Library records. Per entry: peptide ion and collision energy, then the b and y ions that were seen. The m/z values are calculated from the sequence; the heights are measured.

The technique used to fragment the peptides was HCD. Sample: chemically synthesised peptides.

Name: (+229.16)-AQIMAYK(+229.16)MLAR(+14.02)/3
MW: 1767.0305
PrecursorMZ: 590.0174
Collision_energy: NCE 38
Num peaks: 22
189.13 100 y1
260.17 5 y2
301.21 22 b1
373.26 4 y3
429.27 28 b2
504.30 7 y4
512.81 8 y6^2
542.35 27 b3
548.33 9 y7^2
613.85 14 y8^2
632.88 28 b7^2
670.39 13 y9^2
673.39 15 b4
698.40 30 b8^2
734.42 19 y10^2
744.43 12 b5
754.94 21 b9^2
790.46 20 b10^2
907.49 7 b6
1095.65 4 y7
1226.70 3 y8
1339.78 3 y9

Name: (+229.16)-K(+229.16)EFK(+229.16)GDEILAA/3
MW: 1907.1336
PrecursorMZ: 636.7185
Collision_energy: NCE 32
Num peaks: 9
161.09 62 y2
274.18 15 y3
294.22 8 b1^2
358.74 23 b2^2
432.27 8 b3^2
696.93 31 b6^2
761.45 69 b7^2
817.99 100 b8^2
874.53 69 b9^2

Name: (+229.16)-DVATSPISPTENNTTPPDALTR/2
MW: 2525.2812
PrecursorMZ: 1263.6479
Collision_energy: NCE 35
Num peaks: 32
175.12 15 y1
276.17 3 y2
345.20 67 b1
389.25 5 y3
444.27 48 b2
460.29 100 y4
515.30 58 b3
575.31 3 y5
616.35 53 b4
672.37 8 y6
703.38 62 b5
769.42 69 y7
800.44 4 b6
870.47 15 y8
913.52 34 b7
971.52 9 y9
1000.55 29 b8
1085.56 5 y10
1198.65 4 b10
1199.60 18 y11
1327.69 5 b11
1328.64 9 y12
1429.69 3 y13
1441.74 4 b12
1526.74 31 y14
1555.78 4 b13
1613.78 17 y15
1656.83 3 b14
1726.86 3 y16
1757.88 6 b15
1823.91 29 y17
1910.95 7 y18

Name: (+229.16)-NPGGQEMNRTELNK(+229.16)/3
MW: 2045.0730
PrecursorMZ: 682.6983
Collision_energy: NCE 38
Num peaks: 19
344.21 34 b1
376.28 8 y1
490.32 7 y2
495.30 2 y6^2
498.29 2 b3
555.31 3 b4
603.40 9 y3
607.30 3 b9^2
617.84 7 y8^2
683.37 100 b5
722.35 3 b11^2
732.45 4 y4
774.90 4 y11^2
803.41 4 y12^2
812.41 7 b6
833.49 6 y5
835.91 3 b13^2
851.94 38 y13^2
943.45 2 b7

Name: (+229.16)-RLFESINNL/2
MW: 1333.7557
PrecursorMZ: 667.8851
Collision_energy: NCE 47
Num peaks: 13
132.10 10 y1
246.14 8 y2
386.27 57 b1
388.24 100 b4^2
431.75 81 b5^2
488.29 15 b6^2
499.36 12 b2
545.32 28 b7^2
646.42 20 b3
775.47 56 b4
862.50 44 b5
975.58 9 b6
1089.63 9 b7

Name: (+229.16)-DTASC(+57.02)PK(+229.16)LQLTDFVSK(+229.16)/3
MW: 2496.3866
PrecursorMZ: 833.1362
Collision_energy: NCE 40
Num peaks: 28
345.20 70 b1
376.28 64 y1
446.24 37 b2
463.31 100 y2
517.28 37 b3
562.38 34 y3
604.31 44 b4
609.83 73 b7^2
666.37 38 b8^2
709.44 90 y4
730.40 65 b9^2
764.34 48 b5
786.94 18 b10^2
824.47 39 y5
837.47 10 b11^2
867.53 21 y11^2
894.98 82 b12^2
925.52 50 y6
947.55 5 y12^2
968.52 15 b13^2
991.06 8 y13^2
1018.05 7 b14^2
1038.60 38 y7
1077.11 5 y15^2
1166.66 23 y8
1218.66 9 b7
1279.75 18 y9
1331.74 8 b8

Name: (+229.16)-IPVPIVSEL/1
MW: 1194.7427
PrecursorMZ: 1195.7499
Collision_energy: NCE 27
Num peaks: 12
343.25 72 b1
440.31 7 b2
447.24 3 y4
539.38 100 b3
636.43 2 b4
657.38 58 y6
749.51 33 b5
756.45 1 y7
848.58 39 b6
853.50 84 y8
935.61 11 b7
1064.66 19 b8

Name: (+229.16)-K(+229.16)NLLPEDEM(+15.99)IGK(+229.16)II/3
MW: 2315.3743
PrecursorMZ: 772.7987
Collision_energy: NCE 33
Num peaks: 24
294.22 1 b1^2
351.24 4 b2^2
386.78 1 y5^2
407.78 42 b3^2
464.32 100 b4^2
512.85 2 b5^2
577.37 11 b6^2
587.43 2 b1
602.44 4 y3
634.88 36 b7^2
659.47 30 y4
695.38 12 y10^2
699.41 21 b8^2
701.47 2 b2
814.56 7 b3
829.47 6 b10^2
919.58 2 y6
927.64 19 b4
1048.63 8 y7
1153.73 1 b6
1163.65 2 y8
1268.76 1 b7
1389.75 9 y10
1397.80 1 b8

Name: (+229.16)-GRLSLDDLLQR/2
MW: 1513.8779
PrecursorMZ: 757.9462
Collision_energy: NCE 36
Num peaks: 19
175.12 56 y1
303.18 8 y2
436.26 11 b6^2
443.29 11 b2
493.78 35 b7^2
529.35 98 y4
550.32 16 b8^2
606.86 11 b9^2
644.37 67 y5
670.89 19 b10^2
756.49 6 b5
759.40 5 y6
871.52 73 b6
959.52 11 y8
986.55 100 b7
1072.60 22 y9
1099.63 10 b8
1212.71 13 b9
1340.77 35 b10

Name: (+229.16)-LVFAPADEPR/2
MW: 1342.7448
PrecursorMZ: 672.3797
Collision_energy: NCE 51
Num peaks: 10
175.12 82 y1
272.17 100 y2
343.25 77 b1
401.21 7 y3
442.32 54 b2
516.24 1 y4
589.39 28 b3
660.43 12 b4
684.33 2 y6
755.37 1 y7

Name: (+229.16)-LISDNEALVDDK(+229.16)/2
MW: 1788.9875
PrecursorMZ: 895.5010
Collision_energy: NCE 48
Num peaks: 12
343.25 100 b1
376.28 44 y1
456.34 25 b2
491.30 15 y2
543.37 8 b3
606.33 5 y3
658.40 27 b4
705.40 3 y4
772.44 10 b5
818.48 1 y5
901.48 11 b6
972.52 4 b7